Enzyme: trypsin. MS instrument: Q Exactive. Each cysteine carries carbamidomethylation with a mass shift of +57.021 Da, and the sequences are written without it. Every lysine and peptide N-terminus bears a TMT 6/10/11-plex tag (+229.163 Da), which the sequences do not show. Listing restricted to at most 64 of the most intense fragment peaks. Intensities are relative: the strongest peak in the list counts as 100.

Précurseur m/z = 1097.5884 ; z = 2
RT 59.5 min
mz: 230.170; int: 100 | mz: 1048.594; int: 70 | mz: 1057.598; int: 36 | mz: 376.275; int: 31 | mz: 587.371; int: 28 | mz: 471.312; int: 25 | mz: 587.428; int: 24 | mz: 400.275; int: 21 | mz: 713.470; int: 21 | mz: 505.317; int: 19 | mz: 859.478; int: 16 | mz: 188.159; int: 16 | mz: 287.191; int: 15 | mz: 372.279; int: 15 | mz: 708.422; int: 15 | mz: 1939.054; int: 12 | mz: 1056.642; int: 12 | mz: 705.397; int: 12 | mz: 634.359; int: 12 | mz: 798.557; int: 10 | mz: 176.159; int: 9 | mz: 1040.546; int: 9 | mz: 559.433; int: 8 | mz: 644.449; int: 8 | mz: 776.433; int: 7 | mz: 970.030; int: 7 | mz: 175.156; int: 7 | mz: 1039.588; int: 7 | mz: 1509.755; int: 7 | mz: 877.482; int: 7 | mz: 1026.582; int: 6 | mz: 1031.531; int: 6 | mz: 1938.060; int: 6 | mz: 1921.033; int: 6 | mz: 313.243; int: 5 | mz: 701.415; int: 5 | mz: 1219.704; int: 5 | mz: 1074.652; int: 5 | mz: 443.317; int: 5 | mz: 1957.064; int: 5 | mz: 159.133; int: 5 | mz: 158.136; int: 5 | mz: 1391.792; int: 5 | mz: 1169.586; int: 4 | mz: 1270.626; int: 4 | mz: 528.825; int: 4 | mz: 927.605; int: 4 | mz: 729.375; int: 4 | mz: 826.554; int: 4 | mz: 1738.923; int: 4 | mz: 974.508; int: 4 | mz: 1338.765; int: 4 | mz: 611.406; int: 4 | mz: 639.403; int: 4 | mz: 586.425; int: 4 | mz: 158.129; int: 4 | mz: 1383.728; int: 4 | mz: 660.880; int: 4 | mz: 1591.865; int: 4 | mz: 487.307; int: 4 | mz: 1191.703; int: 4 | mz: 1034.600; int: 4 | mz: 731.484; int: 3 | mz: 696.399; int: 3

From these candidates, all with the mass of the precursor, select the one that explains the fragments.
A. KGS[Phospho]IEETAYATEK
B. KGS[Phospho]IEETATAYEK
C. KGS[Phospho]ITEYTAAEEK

Answer: C (KGS[Phospho]ITEYTAAEEK). A count of matched b and y ions gives 6 for A, 6 for B and 12 for C.

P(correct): 0.95
Peak annotations:
230.17: intact tag
376.28: y1
487.31: y2-H2O
505.32: y2
528.83: b6-H3PO4++
559.43: a1
587.43: b1
634.36: y3
644.45: b2
660.88: b8-H3PO4++
696.40: b9-H3PO4++
705.40: y4
713.47: b3-H3PO4
776.43: y5
826.55: b4-H3PO4
859.48: y6-H2O
877.48: y6
927.61: b5-H3PO4
1040.55: y7
1048.59: precursor-H3PO4++
1056.64: b6-H3PO4
1169.59: y8
1219.70: b7-H3PO4
1270.63: y9
1383.73: y10
1391.79: b9-H3PO4
1509.76: y12-H3PO4
1591.87: b11-H3PO4